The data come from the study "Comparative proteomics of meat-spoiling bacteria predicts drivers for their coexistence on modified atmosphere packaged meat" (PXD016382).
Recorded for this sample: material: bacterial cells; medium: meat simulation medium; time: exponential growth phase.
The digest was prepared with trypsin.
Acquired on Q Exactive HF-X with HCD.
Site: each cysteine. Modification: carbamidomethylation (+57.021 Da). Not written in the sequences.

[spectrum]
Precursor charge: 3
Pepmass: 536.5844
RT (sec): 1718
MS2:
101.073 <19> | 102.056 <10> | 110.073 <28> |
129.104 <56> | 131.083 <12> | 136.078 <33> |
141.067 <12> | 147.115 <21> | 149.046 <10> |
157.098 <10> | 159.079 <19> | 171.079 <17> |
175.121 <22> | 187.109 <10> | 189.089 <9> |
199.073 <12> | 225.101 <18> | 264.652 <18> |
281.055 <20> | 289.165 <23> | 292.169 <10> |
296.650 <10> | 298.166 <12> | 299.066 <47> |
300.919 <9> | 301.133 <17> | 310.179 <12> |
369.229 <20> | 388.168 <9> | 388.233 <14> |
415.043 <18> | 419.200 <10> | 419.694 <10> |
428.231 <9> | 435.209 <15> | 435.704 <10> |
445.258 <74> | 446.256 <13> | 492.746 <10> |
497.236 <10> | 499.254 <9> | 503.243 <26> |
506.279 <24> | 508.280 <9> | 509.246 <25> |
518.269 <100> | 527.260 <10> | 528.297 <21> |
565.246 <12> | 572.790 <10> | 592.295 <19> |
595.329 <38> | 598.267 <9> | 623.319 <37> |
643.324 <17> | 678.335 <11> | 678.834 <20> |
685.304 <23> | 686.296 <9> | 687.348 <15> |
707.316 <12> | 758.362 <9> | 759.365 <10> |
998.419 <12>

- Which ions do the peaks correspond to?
  175.121 y1 | 289.165 y2 | 388.233 y3 | 445.258 y4 | 592.295 y5 | 296.650 y5 2+ | 707.316 y6 | 428.231 y4-NH3 | 528.297 y5-CH4SO | 264.652 y5-CH4SO 2+ | 643.324 y6-CH4SO | 199.073 b2-H2O | 598.267 b5-H2O | 685.304 b6-H2O | 998.419 b9-H2O | 102.056 a1 | 189.089 a2 | 388.168 int. YHS | 110.073 immonium H | 136.078 immonium Y

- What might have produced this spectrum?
  1) ESVYHSPTDM[Oxidation]GVNR	99%

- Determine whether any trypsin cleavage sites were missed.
  No missed sites.